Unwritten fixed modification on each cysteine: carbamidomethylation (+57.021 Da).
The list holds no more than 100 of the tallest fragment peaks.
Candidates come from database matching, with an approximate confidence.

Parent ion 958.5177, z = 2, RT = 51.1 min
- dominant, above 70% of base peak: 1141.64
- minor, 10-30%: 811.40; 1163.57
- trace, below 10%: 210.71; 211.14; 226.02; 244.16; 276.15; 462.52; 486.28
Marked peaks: y2 +PK (244.16); y12 (1141.64); internal PL (211.14)
First choice: GSSVSPLFPGGGVTFGPKPK
Assignment confidence: uncertain, 60%

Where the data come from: Sample: Chlamydomonas reinhardtii. The sample: material: cells, membrane-enriched pellet; treatment: UV-B; time: 16 h; medium: High Salt Medium. Peptides were generated by digestion with trypsin. Instrument | Q Exactive HF.